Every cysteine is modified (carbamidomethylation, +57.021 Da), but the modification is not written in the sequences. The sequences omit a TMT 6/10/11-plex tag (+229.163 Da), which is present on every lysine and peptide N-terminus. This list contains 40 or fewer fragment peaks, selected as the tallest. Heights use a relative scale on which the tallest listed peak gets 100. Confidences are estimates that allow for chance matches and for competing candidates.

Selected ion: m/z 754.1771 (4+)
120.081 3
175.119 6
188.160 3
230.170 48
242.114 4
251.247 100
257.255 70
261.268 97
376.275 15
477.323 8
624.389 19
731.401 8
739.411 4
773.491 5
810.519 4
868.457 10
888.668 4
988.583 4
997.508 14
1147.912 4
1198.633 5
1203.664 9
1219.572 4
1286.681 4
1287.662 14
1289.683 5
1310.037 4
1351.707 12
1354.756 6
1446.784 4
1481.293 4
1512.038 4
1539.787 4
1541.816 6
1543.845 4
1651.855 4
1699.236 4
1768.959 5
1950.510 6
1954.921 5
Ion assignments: {"376.275": "y1", "477.323": "y2", "624.389": "y3", "739.411": "y4", "868.457": "y5", "997.508": "y6", "1354.756": "y7", "773.491": "b3", "988.583": "b5", "1203.664": "b7", "120.081": "imm F", "230.170": "whole tag"}
What it could be:
* KGESQTNIEITKEEDFTK (near certain)
Mods: only the fixed ones
Elemental formula: C121[13C]16H225N27[15N]4O43
Theoretical neutral mass: 3012.6791 Da
Residues the ladder does not order: K1-E3, S4-Q5, T6-N7, I8-T11

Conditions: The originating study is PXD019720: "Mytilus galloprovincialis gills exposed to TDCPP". Derived from Mytilus galloprovincialis. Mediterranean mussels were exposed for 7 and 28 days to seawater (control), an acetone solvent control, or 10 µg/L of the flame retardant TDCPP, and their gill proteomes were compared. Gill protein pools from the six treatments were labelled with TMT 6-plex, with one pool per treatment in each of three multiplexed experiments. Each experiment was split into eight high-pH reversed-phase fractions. Sample details: run type: fraction series; material: gills; mixed conditions: control, solvent control (acetone) and TDCPP 10 µg/L at 7 and 28 days; extract: high pH reversed-phase peptide fraction; fraction: fraction 4. Digestion of the proteins employed trypsin. Instrument | LTQ Orbitrap Elite.